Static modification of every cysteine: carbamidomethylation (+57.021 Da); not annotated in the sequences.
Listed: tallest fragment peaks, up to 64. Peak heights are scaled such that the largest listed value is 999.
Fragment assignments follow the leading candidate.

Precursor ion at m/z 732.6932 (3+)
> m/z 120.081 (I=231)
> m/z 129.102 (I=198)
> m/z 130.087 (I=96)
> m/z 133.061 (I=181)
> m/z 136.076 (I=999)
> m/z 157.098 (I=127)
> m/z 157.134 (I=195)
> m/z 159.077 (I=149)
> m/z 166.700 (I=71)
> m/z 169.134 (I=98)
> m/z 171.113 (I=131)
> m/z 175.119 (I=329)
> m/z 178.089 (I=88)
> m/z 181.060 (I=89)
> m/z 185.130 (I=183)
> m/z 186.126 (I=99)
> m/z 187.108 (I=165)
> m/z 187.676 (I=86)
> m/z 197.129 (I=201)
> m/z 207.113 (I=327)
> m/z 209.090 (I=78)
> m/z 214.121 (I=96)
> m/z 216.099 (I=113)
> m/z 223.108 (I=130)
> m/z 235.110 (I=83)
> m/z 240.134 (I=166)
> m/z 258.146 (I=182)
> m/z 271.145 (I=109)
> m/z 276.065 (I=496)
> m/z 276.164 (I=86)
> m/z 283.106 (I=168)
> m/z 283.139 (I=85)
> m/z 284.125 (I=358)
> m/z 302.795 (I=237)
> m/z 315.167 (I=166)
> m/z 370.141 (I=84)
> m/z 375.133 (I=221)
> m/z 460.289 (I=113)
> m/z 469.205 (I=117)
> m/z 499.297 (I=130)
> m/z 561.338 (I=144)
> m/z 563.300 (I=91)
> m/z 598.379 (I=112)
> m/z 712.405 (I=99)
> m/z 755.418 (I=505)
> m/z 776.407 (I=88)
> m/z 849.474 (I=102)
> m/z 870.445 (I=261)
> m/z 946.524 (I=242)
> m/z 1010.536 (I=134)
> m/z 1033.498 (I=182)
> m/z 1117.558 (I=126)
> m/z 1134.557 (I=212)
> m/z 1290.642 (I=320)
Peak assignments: [(175.12, "y1"), (276.07, "b2"), (375.13, "b3"), (499.30, "y5-CH4SO"), (563.30, "y5"), (776.41, "y7"), (849.47, "y8-CH4SO"), (946.52, "y9-CH4SO"), (1010.54, "y9")]
Matches: {"DCVLALEDVGNPHNVGAIM[Oxidation]R": "90%"}
PTMs: oxidation on M19
Chemical formula: C91H150N28O31S2
Calculated mass: 2195.0463 Da
Precursor error: +5.2 ppm
Share of listed intensity explained: 19%
Bond coverage: 6 of 19
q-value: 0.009
Measured neutral mass: 2195.058 Da
Order not shown by the fragments: D1-C2, L4-N11, P12-H13, N14-V15, G16-M19

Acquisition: Species listed for the study: Candida albicans and Proteus mirabilis HI4320. The study asks why coinfection of enterocytes with Candida albicans and Proteus mirabilis causes more host cell damage than either microbe alone. For proteomics, P. mirabilis was grown in plain cell culture medium (KBM) or in Candida-conditioned KBM (CCM) for 5 h. Bacterial pellets (proteome) and supernatants (secretome) were analysed to compare hemolysin HpmA abundance. The peptides come from proteins digested with trypsin. What were the spectra measured on? Q Exactive HF.